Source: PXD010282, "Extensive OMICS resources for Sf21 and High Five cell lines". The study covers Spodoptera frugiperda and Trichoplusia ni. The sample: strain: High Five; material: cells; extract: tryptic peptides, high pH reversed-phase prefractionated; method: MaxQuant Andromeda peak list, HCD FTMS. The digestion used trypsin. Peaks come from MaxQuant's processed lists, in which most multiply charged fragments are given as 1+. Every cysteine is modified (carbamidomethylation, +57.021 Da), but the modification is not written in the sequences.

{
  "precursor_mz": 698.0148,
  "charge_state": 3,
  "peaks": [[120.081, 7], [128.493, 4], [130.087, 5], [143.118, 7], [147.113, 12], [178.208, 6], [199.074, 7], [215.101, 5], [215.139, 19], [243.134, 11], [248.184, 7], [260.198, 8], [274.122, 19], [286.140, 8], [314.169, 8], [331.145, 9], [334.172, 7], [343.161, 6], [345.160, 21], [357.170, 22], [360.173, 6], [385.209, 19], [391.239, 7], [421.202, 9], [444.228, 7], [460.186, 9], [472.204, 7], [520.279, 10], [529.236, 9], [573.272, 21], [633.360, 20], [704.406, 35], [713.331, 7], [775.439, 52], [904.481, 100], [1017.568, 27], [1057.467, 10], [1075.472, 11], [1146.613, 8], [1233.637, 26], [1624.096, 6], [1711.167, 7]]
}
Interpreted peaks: 147.113 is y1 +K, 260.198 is y2 +I, 391.239 is y3 +M, 520.279 is y4 +E, 633.360 is y5 +L, 704.406 is y6 +A, 775.439 is y7 +A, 904.481 is y8 +E, 1017.568 is y9 +I, 1146.613 is y10 +E, 1233.637 is y11 +S, 274.122 is b2 +IC, 345.160 is b3 +A, 444.228 is b4 +V, 573.272 is b5 +E, 1075.472 is b10, 130.087 is y1-17, 713.331 is b7-18, 1057.467 is b10-18, 215.139 is int. EI-28, 243.134 is int. EI, 286.140 is int. VEG, 314.169 is int. IEA, 331.145 is int. CAV, 385.209 is int. IEAA, 460.186 is int. CAVE
Best match: ICAVEGTQSEIEAALEMIK (99%)
Theoretical neutral mass: 2091.0228 Da | Matched intensity: 80% | Bonds covered: 15 of 18 | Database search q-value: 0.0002